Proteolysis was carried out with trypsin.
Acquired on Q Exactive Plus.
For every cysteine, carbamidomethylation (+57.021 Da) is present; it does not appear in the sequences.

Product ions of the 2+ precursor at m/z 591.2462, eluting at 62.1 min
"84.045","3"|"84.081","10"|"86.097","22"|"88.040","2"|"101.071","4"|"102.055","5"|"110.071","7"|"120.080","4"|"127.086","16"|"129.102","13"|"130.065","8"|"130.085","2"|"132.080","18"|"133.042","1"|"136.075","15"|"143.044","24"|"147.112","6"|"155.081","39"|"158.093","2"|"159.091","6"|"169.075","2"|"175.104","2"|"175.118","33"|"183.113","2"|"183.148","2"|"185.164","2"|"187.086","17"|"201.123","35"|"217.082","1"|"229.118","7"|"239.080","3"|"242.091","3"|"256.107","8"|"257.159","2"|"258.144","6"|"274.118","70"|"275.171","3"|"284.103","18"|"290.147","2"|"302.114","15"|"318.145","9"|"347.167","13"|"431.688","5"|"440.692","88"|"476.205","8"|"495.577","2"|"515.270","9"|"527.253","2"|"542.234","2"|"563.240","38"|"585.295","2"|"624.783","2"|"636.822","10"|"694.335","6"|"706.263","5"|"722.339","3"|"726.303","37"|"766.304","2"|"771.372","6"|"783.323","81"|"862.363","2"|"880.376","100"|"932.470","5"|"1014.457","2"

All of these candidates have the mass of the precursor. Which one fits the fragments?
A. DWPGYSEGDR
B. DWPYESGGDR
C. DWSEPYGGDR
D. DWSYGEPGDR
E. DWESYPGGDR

Best fit: A
The matched b and y ions number 10 for A, 7 for B, 6 for C, 6 for D and 6 for E.

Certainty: 99%
Peak assignments: 84.045 imm. E-H2O, 88.040 a1, 102.055 imm. E, 127.086 internal PG-CO, 136.075 imm. Y, 155.081 internal PG, 158.093 y1-NH3, 159.091 imm. W, 175.118 y1, 217.082 internal SE, 274.118 a2, 284.103 b2-H2O, 290.147 y2, 302.114 b2, 318.145 internal PGY, 347.167 y3, 431.688 y8-H2O(2+), 440.692 y8(2+), 476.205 y4, 563.240 y5, 726.303 y6, 766.304 y7-NH3, 783.323 y7, 862.363 y8-H2O, 880.376 y8